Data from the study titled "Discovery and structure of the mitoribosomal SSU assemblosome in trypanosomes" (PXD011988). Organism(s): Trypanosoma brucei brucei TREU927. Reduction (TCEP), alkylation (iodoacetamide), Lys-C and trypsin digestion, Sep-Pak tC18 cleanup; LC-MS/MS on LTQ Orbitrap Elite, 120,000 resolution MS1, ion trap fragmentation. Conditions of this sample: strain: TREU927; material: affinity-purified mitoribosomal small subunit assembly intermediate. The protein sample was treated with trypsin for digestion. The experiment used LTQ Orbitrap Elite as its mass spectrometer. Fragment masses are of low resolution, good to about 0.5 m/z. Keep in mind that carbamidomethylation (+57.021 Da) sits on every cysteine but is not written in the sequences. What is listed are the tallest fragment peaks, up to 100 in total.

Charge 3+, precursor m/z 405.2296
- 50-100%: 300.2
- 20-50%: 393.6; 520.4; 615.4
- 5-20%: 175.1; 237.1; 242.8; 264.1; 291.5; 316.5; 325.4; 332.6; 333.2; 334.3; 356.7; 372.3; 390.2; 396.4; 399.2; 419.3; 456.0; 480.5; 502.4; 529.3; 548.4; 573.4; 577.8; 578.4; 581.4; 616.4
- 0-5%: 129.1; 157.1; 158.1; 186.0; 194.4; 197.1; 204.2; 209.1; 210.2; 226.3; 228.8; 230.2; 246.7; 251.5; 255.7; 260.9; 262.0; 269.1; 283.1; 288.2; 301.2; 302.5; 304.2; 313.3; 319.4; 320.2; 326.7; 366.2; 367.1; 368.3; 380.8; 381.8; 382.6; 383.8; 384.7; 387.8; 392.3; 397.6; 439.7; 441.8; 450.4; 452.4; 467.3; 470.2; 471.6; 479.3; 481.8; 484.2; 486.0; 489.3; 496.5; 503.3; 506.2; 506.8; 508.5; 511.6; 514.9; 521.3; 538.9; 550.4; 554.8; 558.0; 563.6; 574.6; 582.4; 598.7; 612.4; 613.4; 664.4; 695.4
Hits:
- RRGNDLVVER - 0.99
Modified residues: none | Molecular formula: C49H88N20O16 | Monoisotopic mass: 1212.6687 Da | Precursor mass error: -1.4 ppm | Matched intensity: 44% | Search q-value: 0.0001 | Observed mass: 1212.667 Da | Order not fixed by the main ion series: R2-D5
Ions assigned: y1 at 175.1, b5²⁺ at 300.2, y2 at 304.2, b6²⁺ or y6-H2O²⁺ at 356.7, parent-H2O³⁺ at 399.2, b8²⁺ at 456.0, y4 at 502.4, y4+i at 503.3, b9²⁺ at 520.4, y9²⁺ at 529.3, b5-H2O at 581.4, b5-H2O+i at 582.4, y5 at 615.4, y5+i at 616.4